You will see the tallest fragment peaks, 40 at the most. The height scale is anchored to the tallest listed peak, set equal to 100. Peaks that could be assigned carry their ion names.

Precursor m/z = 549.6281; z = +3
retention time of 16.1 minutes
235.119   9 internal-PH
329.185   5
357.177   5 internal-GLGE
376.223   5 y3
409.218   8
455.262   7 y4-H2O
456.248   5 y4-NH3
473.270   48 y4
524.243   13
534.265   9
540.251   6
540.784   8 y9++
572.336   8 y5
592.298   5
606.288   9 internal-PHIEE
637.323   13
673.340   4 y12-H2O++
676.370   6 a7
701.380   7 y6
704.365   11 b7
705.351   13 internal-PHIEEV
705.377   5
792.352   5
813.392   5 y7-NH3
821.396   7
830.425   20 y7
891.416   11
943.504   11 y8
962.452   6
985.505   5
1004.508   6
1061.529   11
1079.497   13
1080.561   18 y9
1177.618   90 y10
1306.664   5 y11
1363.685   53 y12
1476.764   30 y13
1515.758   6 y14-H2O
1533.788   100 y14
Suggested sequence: LGLGEPHIEEVPTQK
Confidence: 99%
Other possibilities: nothing close
Modified residues: none
Monoisotopic mass: 1645.8675 Da
Precursor error: -3.1 ppm
Intensity explained: 79%
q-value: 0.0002
Species: Akkermansia muciniphila
Measured neutral mass: 1645.862 Da
Specificity: one end was not made by the enzyme
Order taken from the database: T13-K15

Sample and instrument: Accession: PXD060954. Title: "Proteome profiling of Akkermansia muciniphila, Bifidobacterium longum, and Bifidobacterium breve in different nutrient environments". Species: Akkermansia muciniphila ATCC BAA-835. Recorded for this sample: strain: ATCC BAA-835; treatment: monoculture; medium: BHI base medium; material: cell pellet; time: 24 h. Protease for the digest: trypsin. For these measurements the instrument was timsTOF Pro.